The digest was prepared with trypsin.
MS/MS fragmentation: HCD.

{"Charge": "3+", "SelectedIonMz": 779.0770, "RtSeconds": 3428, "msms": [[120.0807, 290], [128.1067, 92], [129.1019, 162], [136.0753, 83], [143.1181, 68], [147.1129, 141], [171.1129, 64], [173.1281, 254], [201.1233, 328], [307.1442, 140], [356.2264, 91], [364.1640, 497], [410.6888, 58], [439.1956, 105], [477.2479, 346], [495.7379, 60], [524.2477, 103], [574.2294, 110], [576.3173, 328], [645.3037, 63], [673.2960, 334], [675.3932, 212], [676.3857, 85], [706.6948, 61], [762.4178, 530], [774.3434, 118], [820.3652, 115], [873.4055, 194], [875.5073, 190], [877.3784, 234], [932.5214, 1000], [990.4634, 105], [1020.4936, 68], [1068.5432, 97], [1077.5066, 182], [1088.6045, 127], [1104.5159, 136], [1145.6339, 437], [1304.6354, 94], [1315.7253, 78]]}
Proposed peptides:
* VTPGSTC(cam)AVFGLGGVGLSVVIGC(cam)K | 0.99
Formula: C102H171N27O31S2
Error: +0.7 ppm
Share of listed intensity explained: 77%
Cleavages seen: 17 of 23
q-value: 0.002
Neutral mass: 2334.209 Da
Peak labels:
932.52  y9
762.42  y7
364.16  y3
1145.63  y12
477.25  y4
576.32  y5
201.12  b2
120.08  Imm-F
173.13  a2
675.39  y6
873.41  b9
875.51  y8
1077.51  b11
129.10  y1-H2O
147.11  y1
307.14  y2
1088.60  y11
774.34  b8
574.23  int. PGSTC(cam)A
1304.64  b14
1315.73  y14
143.12  int. AV-CO
1020.49  b10
171.11  int. AV